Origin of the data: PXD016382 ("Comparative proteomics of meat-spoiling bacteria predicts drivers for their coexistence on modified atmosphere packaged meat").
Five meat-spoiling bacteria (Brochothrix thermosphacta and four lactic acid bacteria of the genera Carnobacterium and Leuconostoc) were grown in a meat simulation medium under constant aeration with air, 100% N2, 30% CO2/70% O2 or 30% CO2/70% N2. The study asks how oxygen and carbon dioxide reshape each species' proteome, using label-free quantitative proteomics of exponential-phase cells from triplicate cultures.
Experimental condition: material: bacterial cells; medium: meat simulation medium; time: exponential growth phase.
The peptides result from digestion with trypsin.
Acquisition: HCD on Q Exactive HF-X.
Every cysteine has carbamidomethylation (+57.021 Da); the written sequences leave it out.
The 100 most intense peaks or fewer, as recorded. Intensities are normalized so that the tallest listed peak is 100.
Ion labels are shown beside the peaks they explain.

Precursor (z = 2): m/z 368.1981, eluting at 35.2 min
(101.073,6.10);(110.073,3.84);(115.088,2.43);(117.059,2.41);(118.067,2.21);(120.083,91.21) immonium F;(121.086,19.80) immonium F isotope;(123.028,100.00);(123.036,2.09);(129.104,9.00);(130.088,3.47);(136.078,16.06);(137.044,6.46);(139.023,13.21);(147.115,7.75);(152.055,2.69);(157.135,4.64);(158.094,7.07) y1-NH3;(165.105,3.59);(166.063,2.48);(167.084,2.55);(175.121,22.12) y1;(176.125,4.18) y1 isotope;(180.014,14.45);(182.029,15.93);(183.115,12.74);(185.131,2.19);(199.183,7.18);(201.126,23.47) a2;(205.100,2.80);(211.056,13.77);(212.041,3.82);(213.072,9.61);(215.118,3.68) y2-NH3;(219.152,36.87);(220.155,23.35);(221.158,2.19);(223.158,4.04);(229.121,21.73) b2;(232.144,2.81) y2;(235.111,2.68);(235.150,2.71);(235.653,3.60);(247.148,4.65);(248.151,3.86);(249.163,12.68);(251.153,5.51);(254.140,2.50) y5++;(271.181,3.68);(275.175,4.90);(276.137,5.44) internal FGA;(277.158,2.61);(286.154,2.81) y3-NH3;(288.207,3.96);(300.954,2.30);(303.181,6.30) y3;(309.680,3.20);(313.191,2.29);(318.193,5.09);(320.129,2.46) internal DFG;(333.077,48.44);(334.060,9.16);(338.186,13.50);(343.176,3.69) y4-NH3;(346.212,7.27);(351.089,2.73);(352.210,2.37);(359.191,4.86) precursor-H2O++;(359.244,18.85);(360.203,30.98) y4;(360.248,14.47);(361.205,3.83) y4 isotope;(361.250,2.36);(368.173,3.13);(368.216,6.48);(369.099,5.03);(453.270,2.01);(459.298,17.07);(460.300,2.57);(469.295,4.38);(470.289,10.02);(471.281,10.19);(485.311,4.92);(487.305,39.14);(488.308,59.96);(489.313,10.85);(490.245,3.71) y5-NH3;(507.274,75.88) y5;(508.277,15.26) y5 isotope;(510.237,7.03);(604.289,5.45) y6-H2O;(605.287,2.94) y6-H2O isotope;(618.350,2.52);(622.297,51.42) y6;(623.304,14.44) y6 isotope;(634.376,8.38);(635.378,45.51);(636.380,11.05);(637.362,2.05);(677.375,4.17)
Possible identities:
1. IDFGAGR (99%)
PTMs: none
Elemental formula: C32H50N10O10
Error: +14.3 ppm
Cleavages seen: 6 of 6
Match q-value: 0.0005
From protein: LLM class flavin-dependent oxidoreductase (RAK27_13530, A0AAW9JVS1)
Position in protein: 101-107
Measured neutral mass: 734.382 Da
Order not shown by the fragments: none